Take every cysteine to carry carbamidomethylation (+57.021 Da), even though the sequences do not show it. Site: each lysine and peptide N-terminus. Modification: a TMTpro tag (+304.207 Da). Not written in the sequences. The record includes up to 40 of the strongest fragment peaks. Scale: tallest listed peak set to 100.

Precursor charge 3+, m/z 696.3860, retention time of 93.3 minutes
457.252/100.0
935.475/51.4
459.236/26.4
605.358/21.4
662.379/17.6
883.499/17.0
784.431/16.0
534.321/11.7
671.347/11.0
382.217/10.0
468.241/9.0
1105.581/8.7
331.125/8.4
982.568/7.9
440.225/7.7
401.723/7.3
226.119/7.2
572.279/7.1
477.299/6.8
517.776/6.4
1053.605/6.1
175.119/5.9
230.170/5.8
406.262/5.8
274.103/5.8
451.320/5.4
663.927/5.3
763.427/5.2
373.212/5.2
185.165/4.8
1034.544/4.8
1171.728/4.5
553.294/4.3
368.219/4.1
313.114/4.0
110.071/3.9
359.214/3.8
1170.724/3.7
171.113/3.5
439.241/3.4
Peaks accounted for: 175.119 -> y(1) +R; 457.252 -> y(4) +PQG; 572.279 -> y(5) +D; 671.347 -> y(6) +V; 784.431 -> y(7) +I; 883.499 -> y(8) +V; 982.568 -> y(9) +V; 1053.605 -> y(10) +A; 406.262 -> b(1) +T; 477.299 -> b(2) +A; 534.321 -> b(3) +G; 605.358 -> b(4) +A; 662.379 -> b(5) +G; 763.427 -> b(6) +T; 935.475 -> b(8) +GD; 1034.544 -> b(9) +V; 1105.581 -> b(10) +A; 439.241 -> y(4)-H2O; 440.225 -> y(4)-NH3; 171.113 -> internal VA; 226.119 -> internal PQ; 274.103 -> internal TGD; 331.125 -> internal GTGD
Likeliest peptide: TAGAGTGDVAVVIVDPQGR, 0.99
Molecular formula: C83[13C]7H152N24[15N]2O30
Theoretical neutral mass: 2086.1343 Da
Species: Homo sapiens
Observed mass: 2086.136 Da

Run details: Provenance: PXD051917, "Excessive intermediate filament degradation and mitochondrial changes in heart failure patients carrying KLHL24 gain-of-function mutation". The sample comes from Homo sapiens. Proteins were digested with trypsin. Peptides were fragmented with HCD and the spectra were recorded on Orbitrap Exploris 480.